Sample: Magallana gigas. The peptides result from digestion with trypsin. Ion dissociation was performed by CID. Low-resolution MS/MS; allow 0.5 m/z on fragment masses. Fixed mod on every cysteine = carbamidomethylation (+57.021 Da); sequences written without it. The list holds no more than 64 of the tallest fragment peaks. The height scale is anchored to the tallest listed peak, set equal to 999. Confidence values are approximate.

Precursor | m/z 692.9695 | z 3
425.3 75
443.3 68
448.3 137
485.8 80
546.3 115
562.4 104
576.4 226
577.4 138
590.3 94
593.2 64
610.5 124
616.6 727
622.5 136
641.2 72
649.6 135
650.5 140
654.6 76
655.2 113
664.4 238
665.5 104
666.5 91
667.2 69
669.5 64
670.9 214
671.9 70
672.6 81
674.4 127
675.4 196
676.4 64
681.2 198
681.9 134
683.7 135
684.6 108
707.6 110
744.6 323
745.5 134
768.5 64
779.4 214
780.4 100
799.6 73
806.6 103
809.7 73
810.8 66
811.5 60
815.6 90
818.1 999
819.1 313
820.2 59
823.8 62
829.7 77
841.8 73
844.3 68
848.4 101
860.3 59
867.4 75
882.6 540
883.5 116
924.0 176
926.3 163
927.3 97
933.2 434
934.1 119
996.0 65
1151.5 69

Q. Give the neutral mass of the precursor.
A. 2075.887 Da; that is (m/z − 1.00728) times 3.

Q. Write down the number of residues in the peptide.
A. Residue count: 16.

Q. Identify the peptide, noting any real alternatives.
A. DPTEFFREEFDSESWR, almost certain

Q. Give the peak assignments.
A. [(425.3, "b4-H2O"), (443.3, "b4"), (448.3, "y3"), (576.4, "b9²⁺"), (577.4, "y4"), (590.3, "b5"), (664.4, "y5"), (665.5, "y5 M+1"), (670.9, "y10²⁺"), (707.6, "b11²⁺"), (744.6, "y11²⁺"), (779.4, "y6"), (780.4, "y6 M+1"), (806.6, "b13-H2O²⁺"), (815.6, "b13²⁺"), (818.1, "y12²⁺"), (882.6, "y13²⁺"), (924.0, "y14-H2O²⁺"), (933.2, "y14²⁺"), (1151.5, "b9")]

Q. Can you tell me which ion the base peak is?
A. For m/z 818.1, the assignment is y12²⁺: the last 12 residues (FFREEFDSESWR), charge 2+.